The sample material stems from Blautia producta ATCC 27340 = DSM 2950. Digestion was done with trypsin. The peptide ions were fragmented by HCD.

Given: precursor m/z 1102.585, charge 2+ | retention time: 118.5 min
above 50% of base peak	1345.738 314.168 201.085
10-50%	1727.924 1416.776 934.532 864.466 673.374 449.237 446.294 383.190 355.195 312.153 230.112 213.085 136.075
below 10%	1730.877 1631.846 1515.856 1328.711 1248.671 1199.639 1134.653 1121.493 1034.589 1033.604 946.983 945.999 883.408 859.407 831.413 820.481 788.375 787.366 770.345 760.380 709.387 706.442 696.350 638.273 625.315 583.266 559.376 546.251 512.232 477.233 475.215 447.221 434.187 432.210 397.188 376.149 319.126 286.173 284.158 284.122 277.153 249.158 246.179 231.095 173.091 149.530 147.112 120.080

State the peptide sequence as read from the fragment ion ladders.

The precursor sits at m/z 1102.585 with charge 2+, so the neutral mass is 2203.155 Da.

y series | from C-terminus | start H2O + H+ (19.018):
y1 147.112: +128.094 = K
y2 246.179: +99.067 = V
y4 446.294: +200.115 = a mass that would fit L/I + S, or T + V
y5 559.376: +113.082 = L/I
y6 706.442: +147.066 = F
y7 820.481: +114.039 = N
y8 934.532: +114.051 = N
y9 1033.604: +99.072 = V
y10 1134.653: +101.049 = T
y12 1345.738: +211.085 = a mass that would fit N + P
y13 1416.776: +71.038 = A
y14 1515.856: +99.080 = V
y16 1727.924: +212.068 = a mass that would fit D + P
Going from the last y ion to the whole peptide (MH+): 476.24 = an unresolved gap

b ladder (N-terminus first), start = proton (1.007):
b2 201.085: +200.078 = a mass that would fit A + E, or C + P
b3 314.168: +113.083 = L/I
b4 477.233: +163.065 = Y
b(n) 788.375: +311.142 = an unresolved gap
b(n) 859.407: +71.032 = A

Partial sequence: {200.078}LY{212.068}VA{211.085}TVNNFL{200.115}VK. Any L could be I.

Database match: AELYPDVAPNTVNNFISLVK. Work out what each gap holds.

AE weighs 200.080, for the gap of 200.078.
PD weighs 212.080, for the gap of 212.068.
PN weighs 211.096, for the gap of 211.085.
SL weighs 200.116, for the gap of 200.115.
Whole peptide: calculated 2203.152 Da, measured 2203.155.

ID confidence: firm, 99%
Annotated peaks:
1345.738 → y12
314.168 → b3
201.085 → b2
1416.776 → y13
312.153 → internal-PDV
1727.924 → y16
213.085 → internal-PD
383.190 → internal-PDVA
673.374 → y12²⁺
446.294 → y4
136.075 → Y immonium
934.532 → y8
864.466 → y16²⁺
449.237 → a4
477.233 → b4
1328.711 → y12-NH3
788.375 → b7
249.158 → internal-LY-CO
376.149 → internal-YPD
286.173 → a3
173.091 → a2
147.112 → y1
1033.604 → y9
1515.856 → y14
945.999 → y17²⁺
475.215 → internal-YPDV
1134.653 → y10
246.179 → y2
559.376 → y5
760.380 → a7
120.080 → F immonium
859.407 → b8
820.481 → y7
706.442 → y6
1248.671 → y11
831.413 → a8
277.153 → internal-LY